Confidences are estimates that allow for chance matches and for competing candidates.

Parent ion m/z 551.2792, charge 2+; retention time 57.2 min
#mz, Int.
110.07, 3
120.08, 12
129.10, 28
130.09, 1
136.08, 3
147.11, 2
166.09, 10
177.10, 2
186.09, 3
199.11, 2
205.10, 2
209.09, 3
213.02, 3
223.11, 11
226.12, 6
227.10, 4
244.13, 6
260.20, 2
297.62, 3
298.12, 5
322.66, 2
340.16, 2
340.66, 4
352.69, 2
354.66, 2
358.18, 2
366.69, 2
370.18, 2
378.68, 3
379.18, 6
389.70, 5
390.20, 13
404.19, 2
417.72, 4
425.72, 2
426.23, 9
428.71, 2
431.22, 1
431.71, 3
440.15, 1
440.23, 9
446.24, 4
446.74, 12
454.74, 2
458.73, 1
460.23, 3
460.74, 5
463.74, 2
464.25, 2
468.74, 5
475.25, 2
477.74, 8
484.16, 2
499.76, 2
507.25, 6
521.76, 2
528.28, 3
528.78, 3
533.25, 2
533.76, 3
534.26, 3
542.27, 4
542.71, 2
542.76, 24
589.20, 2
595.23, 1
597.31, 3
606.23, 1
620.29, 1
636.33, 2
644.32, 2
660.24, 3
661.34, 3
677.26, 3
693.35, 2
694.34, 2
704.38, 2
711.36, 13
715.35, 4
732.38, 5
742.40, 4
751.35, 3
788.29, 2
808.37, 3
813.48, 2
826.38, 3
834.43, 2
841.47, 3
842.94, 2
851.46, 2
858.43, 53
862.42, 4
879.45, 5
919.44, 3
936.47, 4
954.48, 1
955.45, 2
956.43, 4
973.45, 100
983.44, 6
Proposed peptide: KDFNRAFGF
How sure: firm, 99%
Formula: C52H72N14O13 | Mass error: +3.2 ppm | Matched intensity: 57% | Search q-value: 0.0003 | Source protein: Pterin-4-alpha-carbinolamine dehydratase (PCBD1, P61457) | Residues: 41-49 | Residues the ladder does not order: none
Assigned peaks: 120.08 immonium F | 166.09 y1 | 205.10 y2-H2O | 223.11 y2 | 226.12 b2-H2O | 227.10 b2-NH3 | 244.13 b2 | 322.66 b5-NH3 2+ | 358.18 b6-NH3 2+ | 366.69 b6 2+ | 370.18 y3 | 431.22 b7-H2O 2+ | 431.71 b7-NH3 2+ | 440.23 b7 2+ | 468.74 b8 2+ | 542.27 parent-H2O 2+ | 542.76 parent-NH3 2+ | 597.31 y5 | 644.32 b5-NH3 | 661.34 b5 | 704.38 a6 | 711.36 y6 | 715.35 b6-NH3 | 732.38 b6 | 851.46 a7 | 858.43 y7 | 862.42 b7-NH3 | 879.45 b7 | 919.44 b8-NH3 | 936.47 b8 | 956.43 y8-NH3 | 973.45 y8

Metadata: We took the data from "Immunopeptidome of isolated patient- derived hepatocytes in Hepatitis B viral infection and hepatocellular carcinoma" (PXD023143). Sample origin: Homo sapiens. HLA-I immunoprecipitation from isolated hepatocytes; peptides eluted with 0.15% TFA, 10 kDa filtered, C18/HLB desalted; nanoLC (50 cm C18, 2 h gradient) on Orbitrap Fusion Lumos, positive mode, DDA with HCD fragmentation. Sample details: extract: HLA-I bound peptides (immunoprecipitation). No enzymatic digestion preceded the measurement of these peptides. Peptides were fragmented with HCD and the spectra were recorded on Orbitrap Fusion Lumos.